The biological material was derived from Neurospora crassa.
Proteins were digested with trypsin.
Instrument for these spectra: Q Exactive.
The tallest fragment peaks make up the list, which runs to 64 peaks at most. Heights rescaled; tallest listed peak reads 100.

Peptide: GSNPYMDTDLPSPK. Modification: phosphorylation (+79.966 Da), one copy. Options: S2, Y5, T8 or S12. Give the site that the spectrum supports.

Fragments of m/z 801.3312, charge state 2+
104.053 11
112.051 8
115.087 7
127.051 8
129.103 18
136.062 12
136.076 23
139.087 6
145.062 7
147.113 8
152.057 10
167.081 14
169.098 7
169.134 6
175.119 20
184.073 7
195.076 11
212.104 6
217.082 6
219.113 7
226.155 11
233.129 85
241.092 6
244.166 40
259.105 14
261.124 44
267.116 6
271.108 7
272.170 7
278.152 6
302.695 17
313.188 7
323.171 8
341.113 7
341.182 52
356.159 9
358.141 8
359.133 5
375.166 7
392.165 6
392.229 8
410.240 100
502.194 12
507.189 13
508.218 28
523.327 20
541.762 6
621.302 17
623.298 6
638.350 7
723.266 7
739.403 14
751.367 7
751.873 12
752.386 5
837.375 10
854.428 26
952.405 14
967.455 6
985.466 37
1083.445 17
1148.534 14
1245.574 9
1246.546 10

y4 at 508.218 and y5 at 621.302 can be explained by S12 but not by T8. With the modification on S12 there is a fit to y4 at 508.218, y5 at 621.302 and y9 at 1083.445; with it on Y5 there is not. Compatible with y4 at 508.218, y5 at 621.302 and y9 at 1083.445: S12. Not compatible: S2. Assigned site S12: GSNPYMDTDLPS(ph)PK.

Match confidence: confident, 99%
Ion assignments: Imm-M = 104.053, b2-H2O = 127.051, y1-H2O = 129.103, Imm-Y = 136.076, b2 = 145.062, y1 = 147.113, internal NP = 212.104, internal DT = 217.082, y2-H2O = 226.155, internal PY-CO = 233.129, b3-H2O = 241.092, y2 = 244.166, b3 = 259.105, internal PY = 261.124, y3-H3PO4 = 313.188, b4 = 356.159, internal NPY = 375.166, internal PYM = 392.165, y4-H3PO4 = 410.240, b5-NH3 = 502.194, internal PYMD = 507.189, y4 = 508.218, y5-H3PO4 = 523.327, y5 = 621.302, y11-H3PO4++ = 623.298, y6-H3PO4 = 638.350, internal PYMDTD = 723.266, y7-H3PO4 = 739.403, y7 = 837.375, y8-H3PO4 = 854.428, y8 = 952.405, y9-H3PO4 = 985.466, y9 = 1083.445, y10-H3PO4 = 1148.534, y11-H3PO4 = 1245.574